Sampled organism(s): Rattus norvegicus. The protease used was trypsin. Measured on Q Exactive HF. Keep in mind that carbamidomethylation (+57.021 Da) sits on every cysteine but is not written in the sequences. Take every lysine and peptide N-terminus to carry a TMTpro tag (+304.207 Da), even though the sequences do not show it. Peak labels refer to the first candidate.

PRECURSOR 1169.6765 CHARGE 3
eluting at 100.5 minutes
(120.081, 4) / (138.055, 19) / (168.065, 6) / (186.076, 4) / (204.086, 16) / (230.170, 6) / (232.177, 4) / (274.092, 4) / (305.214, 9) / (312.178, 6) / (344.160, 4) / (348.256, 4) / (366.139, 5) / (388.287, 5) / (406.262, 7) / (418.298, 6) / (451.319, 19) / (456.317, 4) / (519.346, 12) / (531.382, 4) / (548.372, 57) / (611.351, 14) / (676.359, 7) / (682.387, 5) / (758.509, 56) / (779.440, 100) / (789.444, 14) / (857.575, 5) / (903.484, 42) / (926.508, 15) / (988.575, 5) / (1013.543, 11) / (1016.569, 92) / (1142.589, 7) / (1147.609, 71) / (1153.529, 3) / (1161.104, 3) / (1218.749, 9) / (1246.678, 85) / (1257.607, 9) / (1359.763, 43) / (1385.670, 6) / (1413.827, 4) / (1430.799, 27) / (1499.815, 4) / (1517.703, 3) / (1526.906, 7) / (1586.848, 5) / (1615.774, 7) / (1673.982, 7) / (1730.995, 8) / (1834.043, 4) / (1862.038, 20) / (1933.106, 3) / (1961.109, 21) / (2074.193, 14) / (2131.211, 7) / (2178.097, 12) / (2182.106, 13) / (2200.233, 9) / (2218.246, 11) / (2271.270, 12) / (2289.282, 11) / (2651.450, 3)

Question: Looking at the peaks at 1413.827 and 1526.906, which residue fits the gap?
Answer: That is a gap of 113.079, so it matches leucine or isoleucine (L/I) (residue mass 113.084).

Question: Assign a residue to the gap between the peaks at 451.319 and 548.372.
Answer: Spacing 97.053 -> proline (P), residue mass 97.053.

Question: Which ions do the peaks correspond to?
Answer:
451.319 y1+
548.372 y2+
758.509 y4+
857.575 y5+
1218.749 y8+
1834.043 y15+
406.262 b1+
519.346 b2+
1413.827 b7+
1526.906 b8+
1673.982 b9+
1730.995 b10+
1862.038 b11+
1961.109 b12+
2074.193 b13+
2131.211 b14+
2218.246 b15+
2289.282 b16+
2200.233 b15-H2O+
2271.270 b16-H2O+
1933.106 a12+
120.081 immonium F
305.214 whole tag

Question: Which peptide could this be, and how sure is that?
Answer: TIPYSDKLFGMVLGSAPYTVPLPK (confidence 0.99)

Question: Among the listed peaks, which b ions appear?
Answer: b1, b2, b7, b8, b9, b10, b11, b12, b13, b14, b15 and b16.

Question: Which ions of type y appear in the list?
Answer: y1, y2, y4, y5, y8 and y15.

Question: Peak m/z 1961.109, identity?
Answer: Identity of m/z 1961.109: b12+ - the first 12 residues (TIPYSDKLFGMV), charge 1+.